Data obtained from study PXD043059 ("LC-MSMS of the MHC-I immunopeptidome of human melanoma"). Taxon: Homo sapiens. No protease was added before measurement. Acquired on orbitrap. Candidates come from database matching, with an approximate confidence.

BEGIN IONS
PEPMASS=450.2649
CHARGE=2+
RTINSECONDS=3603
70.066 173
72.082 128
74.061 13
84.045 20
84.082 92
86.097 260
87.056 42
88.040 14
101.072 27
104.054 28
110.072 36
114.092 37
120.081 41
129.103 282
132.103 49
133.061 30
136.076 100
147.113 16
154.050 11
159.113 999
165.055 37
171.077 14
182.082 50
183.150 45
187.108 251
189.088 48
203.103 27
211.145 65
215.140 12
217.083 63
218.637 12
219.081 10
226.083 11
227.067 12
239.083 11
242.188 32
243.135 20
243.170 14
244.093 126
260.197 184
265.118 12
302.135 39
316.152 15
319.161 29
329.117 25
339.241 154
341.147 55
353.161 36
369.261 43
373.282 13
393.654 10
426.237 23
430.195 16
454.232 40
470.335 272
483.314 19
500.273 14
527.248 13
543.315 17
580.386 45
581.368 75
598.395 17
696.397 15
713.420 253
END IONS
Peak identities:
70.066,immonium P
72.082,immonium V
84.045,immonium Q-NH3
84.082,immonium K-NH3
86.097,immonium L/I
88.040,immonium D
101.072,immonium Q
114.092,y1-H2O
132.103,y1
159.113,a2
183.150,internal PL-CO
187.108,b2
211.145,internal PL
242.188,y2-H2O
243.170,y2-NH3
244.093,internal DQ
260.197,y2
302.135,b3
339.241,internal PLK
341.147,internal DQP
373.282,y3
430.195,b4
454.232,internal DQPL
470.335,y4
527.248,b5
581.368,y5-NH3
598.395,y5
696.397,y6-NH3
713.420,y6
Match: SVDQPLKI
P(correct): 99%
Alternatives: -
Mass error: +3.2 ppm; Cleavages seen: 6 of 7; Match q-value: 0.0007; Source protein: F-actin-capping protein subunit beta (CAPZB, P47756); Location: 42-49; Taxon: Homo sapiens